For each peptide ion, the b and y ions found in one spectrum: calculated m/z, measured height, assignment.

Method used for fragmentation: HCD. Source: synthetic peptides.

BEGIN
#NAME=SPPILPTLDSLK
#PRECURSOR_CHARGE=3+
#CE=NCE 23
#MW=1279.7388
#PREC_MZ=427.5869
147.113/19 (y1)
185.092/100 (b2)
282.145/9 (b3)
288.174/9 (y5 2+)
347.229/9 (y3)
387.224/34 (y7 2+)
395.229/47 (b4)
462.256/28 (y4)
508.313/59 (b5)
548.834/9 (y10 2+)
575.340/31 (y5)
676.388/19 (y6)
706.413/6 (b7)
773.440/22 (y7)
END

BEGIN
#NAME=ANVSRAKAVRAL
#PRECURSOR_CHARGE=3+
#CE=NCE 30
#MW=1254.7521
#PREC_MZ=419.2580
186.087/26 (b2)
285.156/1 (b3)
359.240/3 (y3)
442.793/4 (y8 2+)
458.309/8 (y4)
486.309/69 (y9 2+)
529.346/23 (y5)
535.843/100 (y10 2+)
592.865/74 (y11 2+)
657.441/1 (y6)
727.421/2 (b7)
728.478/3 (y7)
END

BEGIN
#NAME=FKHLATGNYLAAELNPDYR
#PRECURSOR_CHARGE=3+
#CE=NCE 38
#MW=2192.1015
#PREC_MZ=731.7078
175.119/14 (y1)
275.635/2 (y4 2+)
276.171/3 (b2)
338.182/100 (y2)
413.230/3 (b3)
435.235/4 (b8 2+)
453.209/4 (y3)
516.767/9 (b9 2+)
526.314/4 (b4)
550.262/25 (y4)
573.309/5 (b10 2+)
597.351/5 (b5)
608.827/5 (b11 2+)
644.346/2 (b12 2+)
664.305/26 (y5)
698.398/3 (b6)
755.420/2 (b7)
777.389/29 (y6)
869.463/12 (b8)
906.432/19 (y7)
977.469/27 (y8)
1032.526/12 (b9)
1048.506/36 (y9)
1145.610/2 (b10)
1161.590/4 (y10)
1216.647/2 (b11)
END

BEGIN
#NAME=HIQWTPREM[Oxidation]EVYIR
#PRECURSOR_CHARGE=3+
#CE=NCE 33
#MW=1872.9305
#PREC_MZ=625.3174
175.119/31 (y1)
251.150/87 (b2)
288.203/2 (y2)
379.209/8 (b3)
451.266/4 (y3)
550.335/13 (y4)
565.288/4 (b4)
604.808/10 (y9 2+)
655.332/12 (y10 2+)
662.809/4 (b10 2+)
666.336/4 (b5)
679.377/4 (y5)
712.343/4 (b11 2+)
748.372/29 (y11 2+)
763.389/4 (b6)
812.401/100 (y12 2+)
868.943/33 (y13 2+)
END

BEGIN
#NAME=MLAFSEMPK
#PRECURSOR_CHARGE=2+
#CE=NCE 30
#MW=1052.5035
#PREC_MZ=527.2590
147.113/3 (y1)
244.166/30 (y2)
245.132/34 (b2)
316.169/12 (b3)
375.206/8 (y3)
504.249/3 (y4)
591.281/18 (y5)
679.312/1 (b6)
738.349/31 (y6)
809.386/100 (y7)
922.470/22 (y8)
END

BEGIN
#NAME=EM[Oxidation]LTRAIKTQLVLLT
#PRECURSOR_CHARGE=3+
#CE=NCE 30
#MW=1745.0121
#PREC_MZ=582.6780
120.066/100 (y1)
233.150/49 (y2)
277.085/15 (b2)
346.234/2 (y3)
359.681/2 (b6 2+)
390.169/5 (b3)
416.223/2 (b7 2+)
480.271/2 (b8 2+)
530.795/4 (b9 2+)
594.824/8 (b10 2+)
647.318/5 (b5)
651.366/41 (b11 2+)
700.900/39 (b12 2+)
718.355/7 (b6)
757.442/40 (b13 2+)
813.984/7 (b14 2+)
831.439/71 (b7)
959.534/13 (b8)
1060.582/3 (b9)
1188.641/3 (b10)
1301.725/2 (b11)
END

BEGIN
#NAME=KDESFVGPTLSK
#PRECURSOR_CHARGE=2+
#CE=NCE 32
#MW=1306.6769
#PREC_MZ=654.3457
147.113/23 (y1)
234.145/71 (y2)
244.129/21 (b2)
347.229/19 (y3)
373.172/14 (b3)
448.277/5 (y4)
460.204/6 (b4)
481.235/4 (b9 2+)
545.329/30 (y5)
581.293/3 (b11 2+)
602.351/100 (y6)
607.272/15 (b5)
701.419/42 (y7)
706.341/35 (b6)
763.362/18 (b7)
848.488/24 (y8)
860.415/1 (b8)
935.520/30 (y9)
961.463/23 (b9)
1064.562/30 (y10)
1074.547/19 (b10)
1161.579/13 (b11)
1179.589/51 (y11)
END

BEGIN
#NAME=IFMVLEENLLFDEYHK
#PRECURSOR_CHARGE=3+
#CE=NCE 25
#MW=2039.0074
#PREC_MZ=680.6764
147.113/2 (y1)
261.160/46 (b2)
284.172/3 (y2)
392.200/15 (b3)
419.690/2 (y6 2+)
447.235/3 (y3)
476.232/2 (y7 2+)
491.269/6 (b4)
576.278/4 (y4)
589.796/2 (y9 2+)
604.353/2 (b5)
654.317/5 (y10 2+)
691.305/9 (y5)
718.838/17 (y11 2+)
775.380/51 (y12 2+)
824.914/41 (y13 2+)
838.373/24 (y6)
890.435/100 (y14 2+)
951.457/16 (y7)
963.969/28 (y15 2+)
976.481/4 (b8)
1064.541/3 (y8)
1089.565/4 (b9)
1178.584/5 (y9)
1307.627/5 (y10)
1436.669/3 (y11)
1549.753/2 (y12)
END

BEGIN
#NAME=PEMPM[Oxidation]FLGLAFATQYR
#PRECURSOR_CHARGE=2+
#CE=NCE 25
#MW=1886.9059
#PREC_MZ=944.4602
175.119/2 (y1)
227.103/27 (b2)
338.182/2 (y2)
358.143/28 (b3)
466.241/5 (y3)
567.289/8 (y4)
602.231/6 (b5)
638.326/10 (y5)
749.300/8 (b6)
765.892/100 (y13 2+)
785.394/15 (y6)
831.413/42 (y14 2+)
856.431/22 (y7)
862.384/25 (b7)
919.405/2 (b8)
969.515/7 (y8)
1026.537/50 (y9)
1032.489/8 (b9)
1103.526/5 (b10)
1139.621/13 (y10)
1286.689/10 (y11)
1321.632/2 (b12)
1530.777/20 (y13)
1661.818/2 (y14)
END

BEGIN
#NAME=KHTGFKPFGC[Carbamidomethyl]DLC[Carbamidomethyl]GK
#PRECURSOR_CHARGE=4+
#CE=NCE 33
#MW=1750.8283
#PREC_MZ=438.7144
147.113/26 (y1)
182.586/2 (y3 2+)
204.134/43 (y2)
266.161/14 (b2)
334.184/3 (b9 3+)
364.165/100 (y3)
367.209/2 (b3)
376.657/1 (y6 2+)
424.230/2 (b4)
472.261/4 (b8 2+)
477.249/30 (y4)
500.772/13 (b9 2+)
571.299/11 (b5)
580.787/4 (b10 2+)
591.276/2 (y10 2+)
592.276/29 (y5)
638.301/14 (b11 2+)
699.394/5 (b6)
752.307/3 (y6)
809.328/3 (y7)
1053.449/3 (y9)
END

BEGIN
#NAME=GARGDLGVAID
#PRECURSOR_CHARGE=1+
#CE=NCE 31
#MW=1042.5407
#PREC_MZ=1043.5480
285.167/23 (b3)
342.188/5 (b4)
457.215/100 (b5)
570.299/17 (b6)
627.321/8 (b7)
726.389/14 (b8)
797.426/38 (b9)
910.510/90 (b10)
915.489/5 (y9)
END

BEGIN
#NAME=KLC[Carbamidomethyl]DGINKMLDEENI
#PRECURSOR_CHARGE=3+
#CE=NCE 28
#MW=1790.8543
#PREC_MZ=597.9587
132.102/85 (y1)
242.186/11 (b2)
246.145/45 (y2)
287.636/3 (b5 2+)
375.187/4 (y3)
402.217/11 (b3)
465.247/6 (b8 2+)
517.244/28 (b4)
530.768/24 (b9 2+)
574.265/42 (b5)
587.310/58 (b10 2+)
644.823/100 (b11 2+)
687.349/49 (b6)
695.830/8 (y12 2+)
709.344/75 (b12 2+)
773.866/71 (b13 2+)
801.392/26 (b7)
830.887/97 (b14 2+)
832.387/19 (y14 2+)
929.487/14 (b8)
1060.528/6 (b9)
1173.612/6 (b10)
END

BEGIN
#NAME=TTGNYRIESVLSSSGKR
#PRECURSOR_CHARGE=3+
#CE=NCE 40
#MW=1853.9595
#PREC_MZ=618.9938
175.119/56 (y1)
203.103/20 (b2)
224.137/4 (y4 2+)
267.653/4 (y5 2+)
303.214/4 (y2)
311.169/7 (y6 2+)
360.235/9 (y3)
367.711/3 (y7 2+)
403.711/1 (b7 2+)
447.267/17 (y4)
511.749/1 (b9 2+)
534.299/34 (y5)
537.230/1 (b5)
621.331/100 (y6)
659.875/3 (y12 2+)
693.331/4 (b6)
734.416/45 (y7)
741.407/7 (y13 2+)
798.429/6 (y14 2+)
806.416/3 (b7)
826.939/61 (y15 2+)
833.484/6 (y8)
877.463/19 (y16 2+)
920.516/14 (y9)
935.458/9 (b8)
1022.490/19 (b9)
1049.559/10 (y10)
1121.559/10 (b10)
1162.643/7 (y11)
END